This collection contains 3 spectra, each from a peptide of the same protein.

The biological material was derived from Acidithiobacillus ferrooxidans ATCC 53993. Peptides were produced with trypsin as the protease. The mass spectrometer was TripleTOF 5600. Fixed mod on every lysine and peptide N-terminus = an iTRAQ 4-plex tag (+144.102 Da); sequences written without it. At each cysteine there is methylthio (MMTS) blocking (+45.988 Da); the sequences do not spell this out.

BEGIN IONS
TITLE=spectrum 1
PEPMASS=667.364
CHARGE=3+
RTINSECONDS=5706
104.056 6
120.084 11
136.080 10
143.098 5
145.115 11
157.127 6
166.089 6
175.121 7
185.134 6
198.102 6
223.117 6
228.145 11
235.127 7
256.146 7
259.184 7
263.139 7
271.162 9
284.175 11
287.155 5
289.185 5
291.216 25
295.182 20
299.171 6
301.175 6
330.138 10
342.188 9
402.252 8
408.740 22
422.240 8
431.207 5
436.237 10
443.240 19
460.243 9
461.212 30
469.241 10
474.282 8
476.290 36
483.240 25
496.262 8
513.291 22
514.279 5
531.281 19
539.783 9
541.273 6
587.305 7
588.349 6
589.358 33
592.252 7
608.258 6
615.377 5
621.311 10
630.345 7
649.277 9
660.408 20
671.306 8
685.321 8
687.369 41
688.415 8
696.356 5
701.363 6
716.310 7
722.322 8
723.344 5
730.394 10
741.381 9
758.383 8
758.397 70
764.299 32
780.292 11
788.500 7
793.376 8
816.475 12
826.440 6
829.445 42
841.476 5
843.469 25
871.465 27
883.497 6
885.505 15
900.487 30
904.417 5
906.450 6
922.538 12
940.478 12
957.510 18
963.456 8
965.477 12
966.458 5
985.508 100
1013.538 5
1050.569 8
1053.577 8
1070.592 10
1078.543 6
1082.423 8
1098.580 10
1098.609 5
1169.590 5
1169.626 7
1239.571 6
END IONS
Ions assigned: 291.22 y1; 476.29 y3; 660.41 y5; 922.54 y7; 589.36 b3; 295.18 b3 2+; 688.42 b4; 816.48 b5; 408.74 b5 2+; 965.48 b6; 483.24 b6 2+; 1078.54 b7; 539.78 b7 2+; 621.31 b8 2+; 402.25 y2-NH3; 299.17 IGQ internal
Top hit: GKDVQCIYVAIGQK, probability 99%

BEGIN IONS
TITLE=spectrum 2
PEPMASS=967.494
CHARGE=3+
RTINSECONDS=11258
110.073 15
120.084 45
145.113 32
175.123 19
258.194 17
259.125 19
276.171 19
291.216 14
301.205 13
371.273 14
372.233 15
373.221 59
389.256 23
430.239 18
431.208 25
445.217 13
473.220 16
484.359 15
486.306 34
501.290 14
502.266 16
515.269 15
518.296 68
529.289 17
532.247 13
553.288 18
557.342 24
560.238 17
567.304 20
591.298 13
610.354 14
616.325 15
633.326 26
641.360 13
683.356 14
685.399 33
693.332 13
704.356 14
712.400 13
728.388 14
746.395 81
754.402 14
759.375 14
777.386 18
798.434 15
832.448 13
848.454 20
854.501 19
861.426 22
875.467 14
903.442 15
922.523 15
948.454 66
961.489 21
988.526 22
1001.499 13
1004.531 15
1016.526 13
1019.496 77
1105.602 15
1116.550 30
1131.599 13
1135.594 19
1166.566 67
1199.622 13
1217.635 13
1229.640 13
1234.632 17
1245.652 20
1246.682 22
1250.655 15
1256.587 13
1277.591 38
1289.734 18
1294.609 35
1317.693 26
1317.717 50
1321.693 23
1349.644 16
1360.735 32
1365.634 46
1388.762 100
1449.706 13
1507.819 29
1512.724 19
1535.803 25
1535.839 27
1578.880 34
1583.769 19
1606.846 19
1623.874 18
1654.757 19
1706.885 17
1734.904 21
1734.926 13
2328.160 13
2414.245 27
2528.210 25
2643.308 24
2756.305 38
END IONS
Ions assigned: 276.17 y2; 389.26 y3; 518.30 y4; 633.33 y5; 746.40 y6; 861.43 y7; 948.45 y8; 1019.50 y9; 1166.57 y10; 1294.61 y11; 1512.72 y13; 1583.77 y14; 2643.31 y23; 258.19 b1; 373.22 b2; 486.31 b3; 557.34 b4; 685.40 b5; 848.45 b6; 567.30 b8 2+; 1246.68 b9; 1317.72 b10; 1388.76 b11; 1535.84 b12; 1606.85 b13; 1734.93 b14; 728.39 y6-H2O; 1001.50 y9-H2O; 1277.59 y11-NH3; 1229.64 b9-NH3; 1289.73 a10; 1578.88 a13; 961.49 parent-H2O 3+
Top hit: LDLAQYRELAAFAQFASDLDEITR, probability 99%

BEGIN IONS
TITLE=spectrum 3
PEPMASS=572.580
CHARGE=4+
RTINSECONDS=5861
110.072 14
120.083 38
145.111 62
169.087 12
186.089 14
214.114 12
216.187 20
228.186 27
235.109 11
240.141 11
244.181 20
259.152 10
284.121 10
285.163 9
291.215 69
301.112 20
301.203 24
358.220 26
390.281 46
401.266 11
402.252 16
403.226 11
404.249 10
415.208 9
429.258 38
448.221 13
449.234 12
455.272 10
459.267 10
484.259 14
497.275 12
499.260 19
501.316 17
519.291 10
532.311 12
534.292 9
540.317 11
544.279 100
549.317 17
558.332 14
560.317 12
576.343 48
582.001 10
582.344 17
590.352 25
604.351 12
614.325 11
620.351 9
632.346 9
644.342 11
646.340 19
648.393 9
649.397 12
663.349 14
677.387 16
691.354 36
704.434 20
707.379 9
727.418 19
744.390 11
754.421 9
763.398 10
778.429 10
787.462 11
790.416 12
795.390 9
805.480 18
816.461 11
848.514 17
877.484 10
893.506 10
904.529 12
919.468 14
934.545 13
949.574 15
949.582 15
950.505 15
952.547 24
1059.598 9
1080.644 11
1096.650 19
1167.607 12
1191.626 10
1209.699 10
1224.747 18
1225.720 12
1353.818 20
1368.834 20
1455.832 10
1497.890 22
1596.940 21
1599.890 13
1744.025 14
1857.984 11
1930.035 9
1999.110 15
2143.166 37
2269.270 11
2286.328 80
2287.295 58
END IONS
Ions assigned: 291.22 y1; 390.28 y2; 576.34 y4; 949.58 y6; 1096.65 y7; 1368.83 y8; 1497.89 y9; 1596.94 y10; 1744.03 y11; 620.35 y12 3+; 244.18 b1; 358.22 b2; 429.26 b3; 544.28 b4; 691.35 b5; 790.42 b6; 919.47 b7; 501.32 y3-H2O; 558.33 y4-H2O; 540.32 y7-NH3 2+; 216.19 a1; 401.27 a3; 663.35 a5; 2287.30 parent; 301.11 NAD internal; 459.27 KGE internal; 120.08 imm F
Top hit: VNADFVEKFTKGEVK, probability 99%

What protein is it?
ATP synthase subunit alpha (atpA, B5ER44).

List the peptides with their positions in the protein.
GKDVQCIYVAIGQK (189-202), VNADFVEKFTKGEVK (305-319), LDLAQYRELAAFAQFASDLDEITR (396-419).

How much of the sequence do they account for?
Residues covered: 53; residues in the protein: 514; coverage: 10%.